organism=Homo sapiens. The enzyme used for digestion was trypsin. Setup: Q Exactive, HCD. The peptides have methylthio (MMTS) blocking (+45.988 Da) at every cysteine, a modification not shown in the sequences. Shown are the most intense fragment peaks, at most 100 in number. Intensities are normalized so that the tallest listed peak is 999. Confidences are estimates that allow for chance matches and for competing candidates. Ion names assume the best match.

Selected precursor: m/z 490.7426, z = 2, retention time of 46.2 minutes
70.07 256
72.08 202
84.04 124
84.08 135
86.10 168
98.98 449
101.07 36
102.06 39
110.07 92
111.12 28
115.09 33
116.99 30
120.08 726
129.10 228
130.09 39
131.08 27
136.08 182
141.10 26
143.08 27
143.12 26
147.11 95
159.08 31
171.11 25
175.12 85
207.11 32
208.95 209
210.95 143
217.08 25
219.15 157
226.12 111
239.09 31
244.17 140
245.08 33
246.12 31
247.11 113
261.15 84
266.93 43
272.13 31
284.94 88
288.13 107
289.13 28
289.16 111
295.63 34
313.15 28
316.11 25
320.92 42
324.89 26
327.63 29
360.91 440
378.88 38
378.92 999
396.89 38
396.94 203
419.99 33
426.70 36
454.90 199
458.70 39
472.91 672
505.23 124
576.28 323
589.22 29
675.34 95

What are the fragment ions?
y1 +R: 175.12
y2 +N: 289.16
y4 +SE: 505.23
y5 +A: 576.28
y6 +V: 675.34
b2 +AS: 159.08
y2-NH3: 272.13
b3-H2O: 288.13
a2: 131.08
V immonium: 72.08
E-H2O immonium: 84.04
E immonium: 102.06
F immonium: 120.08

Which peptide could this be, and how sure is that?
ASFVASENR (prob. 0.99)

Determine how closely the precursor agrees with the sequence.
theoretical_mz=490.7434; error=-1.7 ppm.

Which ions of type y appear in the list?
y1, y2, y4, y5 and y6.

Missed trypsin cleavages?
Count: 0.